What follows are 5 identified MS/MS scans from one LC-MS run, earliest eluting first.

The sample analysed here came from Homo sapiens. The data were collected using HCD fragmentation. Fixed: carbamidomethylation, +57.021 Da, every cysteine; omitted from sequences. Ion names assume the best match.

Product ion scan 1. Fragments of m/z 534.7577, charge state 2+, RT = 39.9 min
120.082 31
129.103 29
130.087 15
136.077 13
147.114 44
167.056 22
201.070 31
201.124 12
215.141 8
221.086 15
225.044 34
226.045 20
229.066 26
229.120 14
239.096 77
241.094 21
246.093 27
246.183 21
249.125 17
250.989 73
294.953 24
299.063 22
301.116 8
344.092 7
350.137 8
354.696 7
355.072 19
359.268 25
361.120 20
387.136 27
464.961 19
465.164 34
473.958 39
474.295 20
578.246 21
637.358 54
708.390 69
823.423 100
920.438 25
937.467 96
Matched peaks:
147.11,y1
246.18,y2
359.27,y3
474.30,y4
637.36,y5
708.39,y6
823.42,y7
937.47,y8
246.09,b2
361.12,b3
129.10,y1-H2O
130.09,y1-NH3
920.44,y8-NH3
229.07,b2-NH3
344.09,b3-NH3
201.12,int(DI-CO)
229.12,int(DI)
301.12,int(NDA)
350.14,int(DAY)
465.16,int(DAYD)
136.08,imm Y
Top candidate: MNDAYDIVK
Confidence: 99%
Alternatives: n/a
Chemical formula: C46H73N11O16S
Precursor error: +4.8 ppm
Source protein: Dual specificity protein phosphatase 6 (DUSP6, Q16828)

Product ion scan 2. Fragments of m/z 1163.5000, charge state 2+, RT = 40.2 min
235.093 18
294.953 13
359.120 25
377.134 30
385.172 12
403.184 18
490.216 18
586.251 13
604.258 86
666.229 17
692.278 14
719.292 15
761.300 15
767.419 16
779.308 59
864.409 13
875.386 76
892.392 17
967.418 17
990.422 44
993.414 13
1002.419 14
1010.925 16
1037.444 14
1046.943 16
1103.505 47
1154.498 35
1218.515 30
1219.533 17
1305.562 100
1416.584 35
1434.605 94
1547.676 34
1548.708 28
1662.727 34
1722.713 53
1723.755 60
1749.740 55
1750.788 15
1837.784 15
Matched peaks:
235.09,y2
604.26,y6
719.29,y7
875.39,y8
990.42,y9
1103.51,y10
1218.52,y11
1305.56,y12
1434.61,y13
1547.68,y14
1662.73,y15
1749.74,y16
403.18,b4
490.22,b5
779.31,b8
892.39,b9
1722.71,b16
967.42,b18++
1010.93,b19++
586.25,y6-H2O
1416.58,y13-H2O
385.17,b4-H2O
761.30,b8-H2O
1002.42,b19-NH3++
1037.44,b20-H2O++
1154.50,parent-H2O++
377.13,int(SSDS)
Top candidate: ISSDSSSDIESDLDRDPNSATD
Confidence: 99%
Alternatives: n/a
Chemical formula: C90H144N26O46
Precursor error: +5.4 ppm
Source protein: Dual specificity protein phosphatase 6 (DUSP6, Q16828)

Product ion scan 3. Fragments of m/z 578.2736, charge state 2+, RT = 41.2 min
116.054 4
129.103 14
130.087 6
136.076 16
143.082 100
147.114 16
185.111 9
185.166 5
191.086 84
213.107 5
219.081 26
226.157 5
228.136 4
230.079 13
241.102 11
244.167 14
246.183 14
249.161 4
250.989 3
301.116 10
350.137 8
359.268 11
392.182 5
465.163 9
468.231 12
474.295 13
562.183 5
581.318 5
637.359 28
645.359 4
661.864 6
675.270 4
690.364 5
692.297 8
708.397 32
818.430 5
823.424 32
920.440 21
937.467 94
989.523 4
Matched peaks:
147.11,y1
246.18,y2
359.27,y3
474.30,y4
637.36,y5
708.40,y6
823.42,y7
937.47,y8
219.08,b2
129.10,y1-H2O
130.09,y1-NH3
920.44,y8-NH3
191.09,a2
230.08,int(ND)
301.12,int(NDA)
350.14,int(DAY)
392.18,int(YDI)
465.16,int(DAYD)
136.08,imm Y
Top candidate: SMNDAYDIVK
Confidence: 99%
Alternatives: n/a
Chemical formula: C49H78N12O18S
Precursor error: +4.2 ppm
Source protein: Dual specificity protein phosphatase 6 (DUSP6, Q16828)

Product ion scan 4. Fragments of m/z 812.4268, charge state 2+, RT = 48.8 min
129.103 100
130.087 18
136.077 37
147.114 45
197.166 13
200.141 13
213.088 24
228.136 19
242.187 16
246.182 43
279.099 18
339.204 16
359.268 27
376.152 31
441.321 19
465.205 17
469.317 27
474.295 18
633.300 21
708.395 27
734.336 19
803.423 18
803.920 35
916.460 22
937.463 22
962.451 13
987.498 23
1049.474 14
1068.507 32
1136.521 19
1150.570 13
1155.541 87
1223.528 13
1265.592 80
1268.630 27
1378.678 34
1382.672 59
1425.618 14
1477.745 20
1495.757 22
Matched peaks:
147.11,y1
246.18,y2
359.27,y3
474.30,y4
708.40,y6
937.46,y8
1068.51,y9
1155.54,y10
1268.63,y11
1382.67,y12
1495.76,y13
242.19,b2
469.32,b4
916.46,b8
987.50,b9
1150.57,b10
1265.59,b11
633.30,b11++
1378.68,b12
1477.75,b13
129.10,y1-H2O
130.09,y1-NH3
339.20,b3-NH3
441.32,a4
803.42,parent-H2O++
803.92,parent-NH3++
200.14,int(LN-CO)
228.14,int(LN)
279.10,int(YD)
136.08,imm Y
Top candidate: KLNLSMNDAYDIVK
Confidence: 99%
Alternatives: n/a
Chemical formula: C71H118N18O23S
Precursor error: +3.2 ppm
Source protein: Dual specificity protein phosphatase 6 (DUSP6, Q16828)
Looks chimeric with: ISSDSSSDIESDLDR, 2+, precursor 813.36. Ions: y6 734.34, y8 962.45, y9 1049.47, y10 1136.52

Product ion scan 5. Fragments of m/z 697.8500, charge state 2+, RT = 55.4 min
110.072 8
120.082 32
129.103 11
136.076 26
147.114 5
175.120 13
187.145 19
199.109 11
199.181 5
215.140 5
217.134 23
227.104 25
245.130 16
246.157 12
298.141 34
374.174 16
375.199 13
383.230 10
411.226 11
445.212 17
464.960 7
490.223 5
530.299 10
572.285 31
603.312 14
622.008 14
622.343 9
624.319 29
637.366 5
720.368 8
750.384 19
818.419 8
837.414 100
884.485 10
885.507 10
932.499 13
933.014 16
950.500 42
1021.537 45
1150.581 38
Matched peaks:
175.12,y1
246.16,y2
375.20,y3
490.22,y4
603.31,y5
750.38,y6
837.41,y7
950.50,y8
1021.54,y9
1150.58,y10
624.32,y11++
245.13,b2
374.17,b3
445.21,b4
217.13,a2
199.11,int(PE-CO)
227.10,int(PE)
298.14,int(PEA)
411.23,int(PEAI)
120.08,imm F
Top candidate: FPEAISFIDEAR
Confidence: 90%
Alternatives: n/a
Chemical formula: C64H95N15O20
Precursor error: -1.7 ppm